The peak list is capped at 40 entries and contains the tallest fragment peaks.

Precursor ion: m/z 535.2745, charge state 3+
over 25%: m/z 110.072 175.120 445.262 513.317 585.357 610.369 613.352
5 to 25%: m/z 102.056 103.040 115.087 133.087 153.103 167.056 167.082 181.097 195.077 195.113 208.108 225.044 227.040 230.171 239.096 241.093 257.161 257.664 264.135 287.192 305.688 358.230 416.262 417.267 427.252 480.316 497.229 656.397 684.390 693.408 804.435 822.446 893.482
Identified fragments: y1 175.120, y3 416.262, y4 513.317, y4 2+ 257.161, y5 610.369, y5 2+ 305.688, b1 287.192, b2 358.230, b3 445.262, b5 613.352, b6 684.390, y6-H3PO4 693.408, y7-H3PO4 822.446, y8-H3PO4 893.482, b3-H2O 427.252, a3 417.267, a5 585.357, a6 656.397, int(PP) 195.113, immonium E 102.056, whole tag 230.171
Likeliest peptide: (tmt)-GASPAAET(ph)PPLQR
Probability correct: 99%
Could also be: none
Modified residues: a TMT 6/10/11-plex tag on the N-terminus and phosphorylation on T8 | Mass error: +2.9 ppm | Explained intensity: 72% | Bonds covered: 9 of 12 | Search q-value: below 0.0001 | From protein: Epidermal growth factor receptor kinase substrate 8-like protein 1 (Eps8l1, Q8R5F8) | Neutral mass: 1602.802 Da

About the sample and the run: organism=Mus musculus. Sample conditions: method: TMT labelled, phosphopeptide enrichment, LC-MS/MS. The proteins were cleaved with trypsin. Fragmentation = HCD.